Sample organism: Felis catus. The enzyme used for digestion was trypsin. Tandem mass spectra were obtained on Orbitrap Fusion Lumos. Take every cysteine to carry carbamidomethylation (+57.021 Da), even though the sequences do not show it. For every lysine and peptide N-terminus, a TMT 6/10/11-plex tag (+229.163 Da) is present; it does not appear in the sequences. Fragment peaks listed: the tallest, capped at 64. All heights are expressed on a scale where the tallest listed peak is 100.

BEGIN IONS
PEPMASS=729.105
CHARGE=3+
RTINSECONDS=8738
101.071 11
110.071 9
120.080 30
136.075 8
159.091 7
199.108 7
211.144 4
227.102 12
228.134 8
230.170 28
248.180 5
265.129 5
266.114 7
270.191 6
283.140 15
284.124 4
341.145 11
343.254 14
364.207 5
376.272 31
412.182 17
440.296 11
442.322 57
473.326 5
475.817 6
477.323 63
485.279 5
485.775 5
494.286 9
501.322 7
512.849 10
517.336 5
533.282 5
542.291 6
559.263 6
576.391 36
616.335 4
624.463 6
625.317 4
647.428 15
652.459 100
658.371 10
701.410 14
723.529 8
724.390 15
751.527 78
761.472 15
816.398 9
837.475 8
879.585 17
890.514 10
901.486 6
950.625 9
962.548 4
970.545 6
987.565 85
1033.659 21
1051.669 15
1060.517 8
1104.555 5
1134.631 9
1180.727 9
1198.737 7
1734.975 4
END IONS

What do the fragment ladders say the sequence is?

Neutral precursor mass: 2184.293 Da, from m/z 729.105 at charge 3+.

Stepping through the y ions from the C-terminus, beginning from water plus a proton (19.018):
y1 376.272: +357.254 = K(+229.16)
y2 477.323: +101.051 = T
y3 576.391: +99.068 = V
y4 647.428: +71.037 = A
y5 761.472: +114.044 = N
y6 890.514: +129.042 = E
y7 987.565: +97.051 = P
y8 1134.631: +147.066 = F
What remains between the final y ion and the whole peptide (MH+)? 1050.67 = a stretch of undetermined residues

Stepping through the b ions from the N-terminus, beginning from a proton (1.007):
b1 343.254: +342.247 = L/I with the terminal +229.16
b2 442.322: +99.068 = V
b4 652.459: +210.137 = maybe L/I + P; order not shown
b5 751.527: +99.068 = V
b6 879.585: +128.058 = Q
b7 950.625: +71.040 = A
b8 1051.669: +101.044 = T
b9 1198.737: +147.068 = F

The steps fix LV(210.137 Da)VQATFPENAVTK, where a mass stands for residues that they leave open. Read L as L or I.

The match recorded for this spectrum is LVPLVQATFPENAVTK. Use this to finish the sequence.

PL weighs 210.137, for the gap of 210.137.
Its calculated mass is 2184.292 Da, and the precursor gives 2184.293.

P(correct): 99%
Matched peaks: 101.07: imm Q, 120.08: imm F, 199.11: int PE-CO, 211.14: int PL, 227.10: int PE, 228.13: int VQ, 230.17: whole tag, 341.15: int PEN, 343.25: b1, 376.27: y1, 412.18: int PENA, 442.32: b2, 477.32: y2, 485.28: y7-H2O++, 485.78: y7-NH3++, 494.29: y7++, 576.39: y3, 624.46: a4, 647.43: y4, 652.46: b4, 723.53: a5, 751.53: b5, 761.47: y5, 879.59: b6, 890.51: y6, 950.63: b7, 970.55: y7-NH3, 987.57: y7, 1033.66: b8-H2O, 1051.67: b8, 1134.63: y8, 1180.73: b9-H2O, 1198.74: b9
Likely also present: AVTVFTNYPFPGEPFNR/3 at m/z 729.05, with 501.32: b3, 533.28: y4, 816.40: y7, 962.55: b7, 1060.52: y9